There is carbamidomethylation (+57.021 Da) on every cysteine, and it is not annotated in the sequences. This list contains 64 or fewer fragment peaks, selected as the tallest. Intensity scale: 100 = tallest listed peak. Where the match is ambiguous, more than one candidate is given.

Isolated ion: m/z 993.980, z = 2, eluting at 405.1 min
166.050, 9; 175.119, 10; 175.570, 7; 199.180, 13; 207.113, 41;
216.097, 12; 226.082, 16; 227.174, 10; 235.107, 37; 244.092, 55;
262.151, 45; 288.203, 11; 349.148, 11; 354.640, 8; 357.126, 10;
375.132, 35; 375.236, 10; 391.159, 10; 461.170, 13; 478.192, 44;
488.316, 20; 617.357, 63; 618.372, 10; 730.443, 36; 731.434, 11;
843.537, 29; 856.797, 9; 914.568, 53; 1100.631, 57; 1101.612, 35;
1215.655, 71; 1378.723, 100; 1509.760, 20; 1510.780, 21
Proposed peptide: SFNEMYDGEALIELLSR
Certainty: 99%
Competing matches: none close
Mods: none
Formula: C87H135N21O30S
Explained intensity: 86%
Backbone bonds with an ion: 14 of 16
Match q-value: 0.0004
Measured neutral mass: 1985.945 Da
Stretches of unproven order: S1-F2, G8-E9
Assignments:
166.050, 9 [?]; 175.119, 10 [y1]; 175.570, 7 [?]; 199.180, 13 [LI-28 internal]; 207.113, 41 [a2];
216.097, 12 [NE-28 internal]; 226.082, 16 [NE-18 internal]; 227.174, 10 [LI internal]; 235.107, 37 [b2]; 244.092, 55 [NE internal];
262.151, 45 [y2]; 288.203, 11 [?]; 349.148, 11 [b3]; 354.640, 8 [?]; 357.126, 10 [?];
375.132, 35 [NEM internal]; 375.236, 10 [y3]; 391.159, 10 [FNE internal]; 461.170, 13 [b4-17]; 478.192, 44 [b4];
488.316, 20 [y4]; 617.357, 63 [y5]; 618.372, 10 [?]; 730.443, 36 [y6]; 731.434, 11 [?];
843.537, 29 [y7]; 856.797, 9 [?]; 914.568, 53 [y8]; 1100.631, 57 [y10]; 1101.612, 35 [?];
1215.655, 71 [y11]; 1378.723, 100 [y12]; 1509.760, 20 [y13]; 1510.780, 21 [?]

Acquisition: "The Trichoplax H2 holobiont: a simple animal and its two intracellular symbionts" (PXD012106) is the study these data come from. Species of origin: Trichoplax sp. H2. FASP digestion of pooled Trichoplax (10 or 30 animals), 0.8-3 ug peptide, nanoLC 75 cm C18 column with 460 min gradient, Q Exactive Plus. Recorded for this sample: material: whole animals. enzyme=trypsin. Peptide fragmentation: HCD.